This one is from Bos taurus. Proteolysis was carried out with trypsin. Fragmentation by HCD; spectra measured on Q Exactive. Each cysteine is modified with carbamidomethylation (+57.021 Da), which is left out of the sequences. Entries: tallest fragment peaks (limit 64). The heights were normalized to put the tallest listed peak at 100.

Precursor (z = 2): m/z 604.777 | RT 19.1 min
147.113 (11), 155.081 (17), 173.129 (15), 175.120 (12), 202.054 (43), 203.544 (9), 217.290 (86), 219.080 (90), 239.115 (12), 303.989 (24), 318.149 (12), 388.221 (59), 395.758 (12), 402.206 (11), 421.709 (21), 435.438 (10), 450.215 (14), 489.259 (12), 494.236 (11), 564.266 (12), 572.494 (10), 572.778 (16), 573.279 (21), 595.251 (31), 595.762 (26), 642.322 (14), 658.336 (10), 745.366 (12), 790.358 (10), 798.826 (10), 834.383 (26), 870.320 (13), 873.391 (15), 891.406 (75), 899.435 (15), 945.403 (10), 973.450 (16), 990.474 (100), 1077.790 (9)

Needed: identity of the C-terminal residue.
Lysine, written K.

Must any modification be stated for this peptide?
Yes. Modification list: oxidation on M2.

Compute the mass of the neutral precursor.
(m/z − 1.00728) × 2 = 1207.539 Da.

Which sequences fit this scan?
* AM[+15.9949]VGTEDTPGSK (prob. 0.99)

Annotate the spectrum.
y1 = 147.113; b2-CH4SO = 155.081; b2 = 219.080; b3 = 318.149; y4 = 388.221; precursor-CH4SO^2+ = 572.778; precursor-CH4SO^2+ M+1 = 573.279; y8 = 834.383; y9-H2O = 873.391; y9 = 891.406; y10-NH3 = 973.450; y10 = 990.474